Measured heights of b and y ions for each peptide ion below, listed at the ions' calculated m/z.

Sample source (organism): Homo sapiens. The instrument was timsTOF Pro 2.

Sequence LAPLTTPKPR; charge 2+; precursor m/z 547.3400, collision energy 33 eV
(909.552,100) "y_8"
(812.499,62) "y_7"
(699.415,32) "y_6"
(598.367,40) "y_5"
(497.319,18) "y_4"

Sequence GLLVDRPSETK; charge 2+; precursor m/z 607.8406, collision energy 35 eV
(1068.568,35) "b_10"
(1044.568,51) "y_9"
(967.521,76) "b_9"
(931.484,42) "y_8"
(838.478,77) "b_8"
(832.416,59) "y_7"
(717.389,72) "y_6"
(654.393,100) "b_6"
(248.160,93) "y_2"

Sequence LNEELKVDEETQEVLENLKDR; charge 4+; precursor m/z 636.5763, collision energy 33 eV
(1300.627,32) "b_11"
(1199.579,14) "b_10"
(1115.605,38) "y_9"
(1070.536,43) "b_9"
(986.563,96) "y_8"
(972.997,51) "y_16++"
(908.950,78) "y_15++"
(887.495,79) "y_7"
(859.416,73) "y_14++"
(826.467,54) "b_7"
(801.902,80) "y_13++"
(779.368,62) "b_13++"
(774.410,100) "y_6"
(737.381,95) "y_12++"
(714.846,66) "b_12++"
(672.859,51) "y_11++"
(645.368,59) "y_5"
(622.336,94) "y_10++"
(600.293,41) "b_10++"
(599.304,39) "b_5"
(558.306,73) "y_9++"
(531.325,41) "y_4"
(493.785,91) "y_8++"
(486.219,88) "b_4"
(444.251,70) "y_7++"
(418.241,100) "y_3"
(357.177,64) "b_3"
(290.146,91) "y_2"

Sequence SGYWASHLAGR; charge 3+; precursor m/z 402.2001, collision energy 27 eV
(897.469,24) "y_8"
(711.390,67) "y_7"
(640.353,46) "y_6"
(559.281,11) "y_10++"
(553.320,10) "y_5"
(530.770,25) "y_9++"
(494.203,6) "b_4"
(449.238,15) "y_8++"
(416.262,100) "y_4"
(356.198,23) "y_7++"
(320.680,19) "y_6++"
(308.124,9) "b_3"
(303.178,19) "y_3"
(277.164,20) "y_5++"

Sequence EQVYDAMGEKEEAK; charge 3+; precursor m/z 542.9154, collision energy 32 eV
(992.472,72) "y_9"
(790.394,23) "y_7"
(635.785,100) "y_11++"
(554.253,71) "y_10++"
(496.740,46) "y_9++"
(476.235,82) "y_4"
(218.150,80) "y_2"

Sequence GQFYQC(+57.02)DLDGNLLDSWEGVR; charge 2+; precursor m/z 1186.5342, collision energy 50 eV
(1411.595,47) "b_12"
(1360.649,42) "y_12"
(1298.511,31) "b_11"
(1245.622,65) "y_11"
(1188.601,27) "y_10"
(1184.468,10) "b_10"
(1127.446,38) "b_9"
(1074.558,45) "y_9"
(1012.419,46) "b_8"
(961.474,39) "y_8"
(899.335,57) "b_7"
(848.390,63) "y_7"
(784.308,51) "b_6"
(733.363,63) "y_6"
(646.331,43) "y_5"
(624.278,100) "b_5"
(496.219,43) "b_4"
(460.251,51) "y_4"
(333.156,60) "b_3"
(331.209,28) "y_3"